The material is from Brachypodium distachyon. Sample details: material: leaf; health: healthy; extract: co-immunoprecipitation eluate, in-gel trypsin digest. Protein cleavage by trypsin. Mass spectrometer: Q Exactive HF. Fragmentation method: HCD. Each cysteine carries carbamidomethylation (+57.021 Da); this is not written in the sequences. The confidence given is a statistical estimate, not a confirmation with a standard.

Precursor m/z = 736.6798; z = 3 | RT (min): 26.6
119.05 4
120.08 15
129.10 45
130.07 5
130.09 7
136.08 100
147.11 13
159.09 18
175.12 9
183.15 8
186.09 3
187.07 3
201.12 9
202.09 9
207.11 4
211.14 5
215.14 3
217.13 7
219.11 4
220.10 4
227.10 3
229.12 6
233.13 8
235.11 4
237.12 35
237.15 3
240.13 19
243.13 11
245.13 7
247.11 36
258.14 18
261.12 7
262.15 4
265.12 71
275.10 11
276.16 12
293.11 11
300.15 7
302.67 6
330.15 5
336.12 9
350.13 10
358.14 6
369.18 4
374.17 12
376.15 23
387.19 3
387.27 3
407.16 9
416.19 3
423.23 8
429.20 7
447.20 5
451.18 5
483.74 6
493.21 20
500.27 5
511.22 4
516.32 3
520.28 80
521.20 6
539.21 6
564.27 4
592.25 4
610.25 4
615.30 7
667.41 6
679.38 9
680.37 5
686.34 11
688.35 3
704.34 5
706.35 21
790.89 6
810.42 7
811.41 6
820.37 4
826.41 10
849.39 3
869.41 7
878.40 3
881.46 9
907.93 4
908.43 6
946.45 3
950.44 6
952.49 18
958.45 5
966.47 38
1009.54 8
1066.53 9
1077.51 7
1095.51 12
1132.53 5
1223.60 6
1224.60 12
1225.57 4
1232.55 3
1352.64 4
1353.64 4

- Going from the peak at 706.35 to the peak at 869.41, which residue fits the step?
  It works out to 163.06, which fits tyrosine (Y) (residue mass 163.06).

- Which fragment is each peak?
  - 147.11: y1
- 276.16: y2
- 423.23: y3
- 520.28: y4
- 706.35: y5
- 869.41: y6
- 966.47: y7
- 483.74: y7^2
- 1095.51: y8
- 1223.60: y9
- 1352.64: y10
- 790.89: y12^2
- 826.41: y13^2
- 907.93: y14^2
- 958.45: y15^2
- 293.11: b2
- 129.10: y1-18
- 130.09: y1-17
- 258.14: y2-18
- 688.35: y5-18
- 1077.51: y8-18
- 275.10: b2-18
- 376.15: b3-18
- 539.21: b4-18
- 610.25: b5-18
- 265.12: a2
- 187.07: internal-AD
- 201.12: internal-DL-28
- 207.11: internal-YA-28
- 215.14: internal-LE-28
- 217.13: internal-PF-28
- 227.10: internal-EP
- 229.12: internal-DL
- 233.13: internal-PY-28
- 235.11: internal-YA
- 243.13: internal-LE
- 245.13: internal-PF
- 261.12: internal-PY
- 300.15: internal-ADL
- 350.13: internal-YAD
- 369.18: internal-EKE-18
- 374.17: internal-PFE
- 387.19: internal-EKE
- 429.20: internal-ADLE
- 447.20: internal-PYW
- 451.18: internal-TYAD
- 500.27: internal-LEKE
- 820.37: internal-PYWPFE
- 120.08: imm(F)
- 136.08: imm(Y)
- 159.09: imm(W)
- 908.43: y14^2 M+1
- 1353.64: y10 M+1

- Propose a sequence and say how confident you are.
  EYTYADLEKEPYWPFEK (prob. 0.99)

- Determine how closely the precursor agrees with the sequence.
  The calculated m/z is 736.6772, so the error is +3.5 ppm.

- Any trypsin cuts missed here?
  Yes, 1; the enzyme did not cut after K9.

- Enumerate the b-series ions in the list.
  b2.

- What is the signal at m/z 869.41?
  m/z 869.41 corresponds to y6, i.e. the last 6 residues (YWPFEK), charge 1+.